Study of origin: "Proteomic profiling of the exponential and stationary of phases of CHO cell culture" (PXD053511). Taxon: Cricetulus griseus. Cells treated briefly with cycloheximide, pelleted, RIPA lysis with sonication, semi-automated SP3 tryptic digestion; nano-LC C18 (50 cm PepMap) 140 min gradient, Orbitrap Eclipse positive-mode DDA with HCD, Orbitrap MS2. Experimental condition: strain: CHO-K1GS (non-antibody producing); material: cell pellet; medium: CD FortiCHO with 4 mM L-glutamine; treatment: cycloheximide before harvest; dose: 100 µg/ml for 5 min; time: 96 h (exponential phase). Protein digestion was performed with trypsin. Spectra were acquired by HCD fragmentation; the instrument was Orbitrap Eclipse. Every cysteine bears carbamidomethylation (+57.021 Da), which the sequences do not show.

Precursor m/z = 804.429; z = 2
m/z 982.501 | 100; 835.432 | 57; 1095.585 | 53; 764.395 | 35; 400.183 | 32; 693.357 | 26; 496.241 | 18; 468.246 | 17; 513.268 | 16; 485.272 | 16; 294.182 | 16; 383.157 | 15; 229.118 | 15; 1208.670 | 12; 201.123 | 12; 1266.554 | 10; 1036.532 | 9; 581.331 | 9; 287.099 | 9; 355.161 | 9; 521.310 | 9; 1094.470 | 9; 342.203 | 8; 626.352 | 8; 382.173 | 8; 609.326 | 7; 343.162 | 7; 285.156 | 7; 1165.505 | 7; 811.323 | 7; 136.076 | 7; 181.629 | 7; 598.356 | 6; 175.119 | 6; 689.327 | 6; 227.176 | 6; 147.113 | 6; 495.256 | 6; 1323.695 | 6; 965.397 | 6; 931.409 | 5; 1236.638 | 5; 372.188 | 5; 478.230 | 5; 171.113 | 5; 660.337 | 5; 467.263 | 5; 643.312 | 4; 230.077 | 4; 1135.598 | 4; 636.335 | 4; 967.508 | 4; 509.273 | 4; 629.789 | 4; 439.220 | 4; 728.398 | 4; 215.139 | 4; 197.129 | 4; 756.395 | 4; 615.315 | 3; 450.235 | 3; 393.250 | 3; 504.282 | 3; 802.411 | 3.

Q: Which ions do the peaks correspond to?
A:
147.113  y1
171.113  b2
201.123  internal DL-CO
227.176  internal LL
229.118  internal DL
230.077  internal ND
285.156  b3
287.099  internal GND
294.182  y2
342.203  internal DLL
343.162  internal NDL
372.188  a4
382.173  b4-H2O
383.157  b4-NH3
393.250  y3
400.183  b4
485.272  a5
495.256  b5-H2O
496.241  b5-NH3
504.282  y4-NH3
513.268  b5
521.310  y4
598.356  a6
609.326  b6-NH3
626.352  b6
636.335  y5
693.357  y6
756.395  b7-NH3
764.395  y7
835.432  y8
982.501  y9
1095.585  y10
1208.670  y11
1323.695  y12

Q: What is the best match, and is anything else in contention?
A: LGNDLLFAAGDQVFK
Match confidence: almost certain
Next best: -

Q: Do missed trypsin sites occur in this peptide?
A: None were missed.